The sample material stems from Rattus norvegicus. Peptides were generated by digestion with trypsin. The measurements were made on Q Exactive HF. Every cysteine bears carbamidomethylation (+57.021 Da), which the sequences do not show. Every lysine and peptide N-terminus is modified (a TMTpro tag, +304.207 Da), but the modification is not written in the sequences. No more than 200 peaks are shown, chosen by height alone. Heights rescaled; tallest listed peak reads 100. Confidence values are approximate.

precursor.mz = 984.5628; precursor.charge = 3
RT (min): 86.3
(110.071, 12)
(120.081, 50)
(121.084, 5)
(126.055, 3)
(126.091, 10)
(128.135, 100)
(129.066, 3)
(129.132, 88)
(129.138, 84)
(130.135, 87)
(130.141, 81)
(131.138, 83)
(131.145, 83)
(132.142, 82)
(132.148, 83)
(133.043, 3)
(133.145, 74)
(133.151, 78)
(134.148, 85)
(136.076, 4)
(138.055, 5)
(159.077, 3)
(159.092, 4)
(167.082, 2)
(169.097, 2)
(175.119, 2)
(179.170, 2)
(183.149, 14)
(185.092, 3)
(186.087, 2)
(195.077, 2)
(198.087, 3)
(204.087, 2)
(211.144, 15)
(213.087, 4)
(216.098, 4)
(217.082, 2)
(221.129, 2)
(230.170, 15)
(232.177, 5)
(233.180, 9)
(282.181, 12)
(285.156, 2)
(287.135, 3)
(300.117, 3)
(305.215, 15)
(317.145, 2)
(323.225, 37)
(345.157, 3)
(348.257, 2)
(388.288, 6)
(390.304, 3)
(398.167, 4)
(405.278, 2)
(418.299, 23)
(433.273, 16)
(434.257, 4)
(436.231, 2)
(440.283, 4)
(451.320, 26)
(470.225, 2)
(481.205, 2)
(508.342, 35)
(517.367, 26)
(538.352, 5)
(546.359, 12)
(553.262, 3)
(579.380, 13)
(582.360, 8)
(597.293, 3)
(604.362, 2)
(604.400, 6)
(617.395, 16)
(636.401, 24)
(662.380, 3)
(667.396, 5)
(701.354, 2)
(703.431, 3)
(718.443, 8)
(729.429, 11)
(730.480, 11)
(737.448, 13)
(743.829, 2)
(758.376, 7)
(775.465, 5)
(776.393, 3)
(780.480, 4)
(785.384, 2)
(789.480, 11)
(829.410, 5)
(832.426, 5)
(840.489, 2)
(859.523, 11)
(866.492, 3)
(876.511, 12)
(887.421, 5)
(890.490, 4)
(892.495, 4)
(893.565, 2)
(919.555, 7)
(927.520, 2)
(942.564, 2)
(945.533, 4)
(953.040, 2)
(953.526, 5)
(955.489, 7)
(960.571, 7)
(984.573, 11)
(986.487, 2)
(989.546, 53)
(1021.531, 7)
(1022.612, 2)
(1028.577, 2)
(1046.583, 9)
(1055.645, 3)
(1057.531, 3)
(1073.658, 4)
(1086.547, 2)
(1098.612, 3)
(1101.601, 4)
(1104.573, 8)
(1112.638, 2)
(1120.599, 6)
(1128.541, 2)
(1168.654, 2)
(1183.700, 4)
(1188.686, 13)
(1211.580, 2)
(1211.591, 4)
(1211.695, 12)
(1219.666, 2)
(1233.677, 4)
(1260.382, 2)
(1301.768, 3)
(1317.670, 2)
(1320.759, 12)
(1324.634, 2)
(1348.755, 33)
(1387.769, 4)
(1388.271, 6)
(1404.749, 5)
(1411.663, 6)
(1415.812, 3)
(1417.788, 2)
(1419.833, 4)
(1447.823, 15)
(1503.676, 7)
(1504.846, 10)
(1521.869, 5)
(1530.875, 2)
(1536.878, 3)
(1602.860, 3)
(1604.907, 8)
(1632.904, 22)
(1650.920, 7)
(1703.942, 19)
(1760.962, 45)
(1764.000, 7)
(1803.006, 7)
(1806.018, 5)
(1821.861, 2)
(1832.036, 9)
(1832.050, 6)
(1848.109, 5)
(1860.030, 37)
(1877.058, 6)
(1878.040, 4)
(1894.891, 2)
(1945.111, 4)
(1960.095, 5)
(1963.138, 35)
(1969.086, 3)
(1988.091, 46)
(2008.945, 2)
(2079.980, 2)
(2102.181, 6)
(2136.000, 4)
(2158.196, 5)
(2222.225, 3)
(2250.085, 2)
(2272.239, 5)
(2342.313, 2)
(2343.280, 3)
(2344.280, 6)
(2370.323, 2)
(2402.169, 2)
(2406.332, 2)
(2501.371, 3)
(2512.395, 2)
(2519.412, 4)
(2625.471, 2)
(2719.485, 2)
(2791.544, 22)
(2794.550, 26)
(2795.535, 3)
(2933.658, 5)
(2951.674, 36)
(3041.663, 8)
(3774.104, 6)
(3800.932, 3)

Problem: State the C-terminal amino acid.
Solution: Lysine (K)

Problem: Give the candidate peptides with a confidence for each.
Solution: QLALETIDINKDPYFMK, probability 0.99

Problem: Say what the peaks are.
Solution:
* 120.08 = immonium F
* 121.08 = immonium F iso1
* 128.14 = reporter ion
* 129.13 = reporter ion
* 129.14 = reporter ion
* 130.14 = reporter ion
* 130.14 = reporter ion
* 131.14 = reporter ion
* 131.15 = reporter ion
* 132.14 = reporter ion
* 132.15 = reporter ion
* 133.15 = reporter ion
* 133.15 = reporter ion
* 134.15 = reporter ion
* 136.08 = immonium Y
* 305.22 = intact tag
* 405.28 = a1
* 433.27 = b1
* 451.32 = y1
* 546.36 = b2
* 582.36 = y2
* 617.40 = b3
* 662.38 = NKD internal
* 729.43 = y3
* 730.48 = b4
* 775.47 = DINK internal
* 859.52 = b5
* 892.50 = y4
* 942.56 = b6-18
* 960.57 = b6
* 989.55 = y5
* 1055.65 = b7-18
* 1073.66 = b7
* 1104.57 = y6
* 1188.69 = b8
* 1301.77 = b9
* 1415.81 = b10
* 1536.88 = y7
* 1632.90 = y8-18
* 1650.92 = y8
* 1764.00 = y9
* 1848.11 = b11
* 1945.11 = b12-18
* 1963.14 = b12
* 2370.32 = b15
* 2406.33 = y15
* 2501.37 = b16
* 2519.41 = y16
* 2951.67 = parent

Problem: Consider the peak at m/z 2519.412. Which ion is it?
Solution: m/z 2519.412 corresponds to y16, i.e. the last 16 residues (LALETIDINKDPYFMK), charge 1+.

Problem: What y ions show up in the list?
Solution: y1, y2, y3, y4, y5, y6, y7, y8, y9, y15 and y16.